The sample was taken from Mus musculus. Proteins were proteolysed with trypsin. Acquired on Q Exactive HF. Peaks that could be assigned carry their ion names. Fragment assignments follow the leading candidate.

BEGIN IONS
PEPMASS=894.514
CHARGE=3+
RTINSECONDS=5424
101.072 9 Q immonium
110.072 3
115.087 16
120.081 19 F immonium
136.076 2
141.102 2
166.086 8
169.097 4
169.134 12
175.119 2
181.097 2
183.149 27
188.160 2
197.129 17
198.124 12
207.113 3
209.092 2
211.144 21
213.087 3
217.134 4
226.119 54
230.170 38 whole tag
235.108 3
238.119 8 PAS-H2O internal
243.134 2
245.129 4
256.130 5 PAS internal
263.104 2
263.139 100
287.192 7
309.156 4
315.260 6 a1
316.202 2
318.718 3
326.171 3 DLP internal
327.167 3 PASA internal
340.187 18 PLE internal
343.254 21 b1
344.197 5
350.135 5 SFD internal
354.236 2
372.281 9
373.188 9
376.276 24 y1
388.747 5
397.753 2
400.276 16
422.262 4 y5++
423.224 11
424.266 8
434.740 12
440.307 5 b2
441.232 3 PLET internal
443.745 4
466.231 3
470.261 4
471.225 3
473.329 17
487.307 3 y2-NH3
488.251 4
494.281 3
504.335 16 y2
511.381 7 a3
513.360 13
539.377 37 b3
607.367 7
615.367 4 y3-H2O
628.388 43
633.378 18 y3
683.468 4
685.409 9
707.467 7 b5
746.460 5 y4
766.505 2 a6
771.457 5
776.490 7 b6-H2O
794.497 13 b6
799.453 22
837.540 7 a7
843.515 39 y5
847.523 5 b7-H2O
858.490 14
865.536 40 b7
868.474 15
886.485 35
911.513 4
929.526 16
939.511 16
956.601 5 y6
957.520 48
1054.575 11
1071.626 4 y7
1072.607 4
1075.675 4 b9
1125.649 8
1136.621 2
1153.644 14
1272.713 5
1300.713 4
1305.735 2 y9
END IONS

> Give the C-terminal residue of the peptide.
K, that is, lysine.

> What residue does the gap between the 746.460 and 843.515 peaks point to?
The gap amounts to 97.055; the matching residue is proline (P) at residue mass 97.053.

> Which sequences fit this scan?
#1 [TMT6plex]-LPVPASAPLETASFDLPIEQK[TMT6plex], probability 99%

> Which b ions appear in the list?
b1, b2, b3, b5, b6, b7 and b9.

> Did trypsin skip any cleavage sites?
No site was missed.